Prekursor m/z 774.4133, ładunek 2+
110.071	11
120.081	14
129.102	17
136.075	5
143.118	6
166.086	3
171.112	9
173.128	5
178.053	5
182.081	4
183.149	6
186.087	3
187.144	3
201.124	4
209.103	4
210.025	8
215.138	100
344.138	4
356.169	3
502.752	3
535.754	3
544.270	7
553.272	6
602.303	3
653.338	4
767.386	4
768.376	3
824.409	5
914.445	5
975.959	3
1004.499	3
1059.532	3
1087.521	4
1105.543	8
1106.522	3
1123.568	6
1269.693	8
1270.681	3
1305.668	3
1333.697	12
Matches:
  LGHVM[+15.9949]VNGPTTPIPV (prob. 90%)
Modified residues: oxidation on M5
Formula: C69H114N18O20S
Theoretical neutral mass: 1546.8177 Da
Precursor mass error: -3.7 ppm
Intensity explained: 61%
Bonds covered: 6 of 14
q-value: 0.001
Protein match: Pyruvate carboxylase, mitochondrial (PC, P11498)
Organism: Homo sapiens
Measured neutral mass: 1546.812 Da
Peak labels: imm. H at 110.071, a2 at 143.118, b2 at 171.112, y2 at 215.138, b10-H2O 2+ at 502.752, b11-H2O 2+ at 553.272, b6 at 653.338, b7 at 767.386, b8 at 824.409, b10-H2O at 1004.499, b11-H2O at 1105.543, b11-NH3 at 1106.522, b11 at 1123.568, b13-CH4SO at 1269.693, b13 at 1333.697

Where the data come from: This sample is of Homo sapiens origin. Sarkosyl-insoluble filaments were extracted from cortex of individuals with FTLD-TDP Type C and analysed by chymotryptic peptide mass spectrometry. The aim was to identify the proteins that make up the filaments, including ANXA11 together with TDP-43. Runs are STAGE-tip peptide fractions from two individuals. Sarkosyl-insoluble filaments, HFIP disassembly, urea, reduction/alkylation, chymotrypsin digestion, STAGE-tip fractionation (5-60% MeCN), nanoLC C18, Q Exactive Plus, DDA top15. Recorded for this sample: material: prefrontal cortex, sarkosyl-insoluble filament extract; clinical group: FTLD-TDP type C; extract: sarkosyl-insoluble, chymotrypsin digest; fraction: 4. Digestion was done with chymotrypsin. Spectra from Q Exactive Plus, fragmentation method HCD.